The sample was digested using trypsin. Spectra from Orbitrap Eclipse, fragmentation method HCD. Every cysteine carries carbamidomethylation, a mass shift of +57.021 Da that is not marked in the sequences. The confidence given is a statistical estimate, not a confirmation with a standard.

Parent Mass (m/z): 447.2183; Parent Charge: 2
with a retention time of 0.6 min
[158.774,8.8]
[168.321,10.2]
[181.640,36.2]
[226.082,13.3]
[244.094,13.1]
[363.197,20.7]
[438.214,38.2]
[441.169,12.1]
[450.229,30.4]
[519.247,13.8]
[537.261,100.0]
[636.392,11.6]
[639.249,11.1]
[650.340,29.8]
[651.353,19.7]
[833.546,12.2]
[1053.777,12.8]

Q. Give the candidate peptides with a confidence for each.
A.
* QDISSSTR, 0.99

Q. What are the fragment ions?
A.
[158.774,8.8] unknown
[168.321,10.2] unknown
[181.640,36.2] unknown
[226.082,13.3] b2-H2O
[244.094,13.1] b2
[363.197,20.7] y3
[438.214,38.2] parent-H2O^2
[441.169,12.1] unknown
[450.229,30.4] y4
[519.247,13.8] y5-H2O
[537.261,100.0] y5
[636.392,11.6] unknown
[639.249,11.1] unknown
[650.340,29.8] y6
[651.353,19.7] unknown
[833.546,12.2] unknown
[1053.777,12.8] unknown

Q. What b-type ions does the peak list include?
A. b2.

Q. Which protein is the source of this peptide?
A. Fatty acid synthase subunit alpha (FAS2, P19097), residues 561 to 568.

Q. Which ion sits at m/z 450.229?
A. The ion y4 accounts for m/z 450.229: the last 4 residues (SSTR), charge 1+.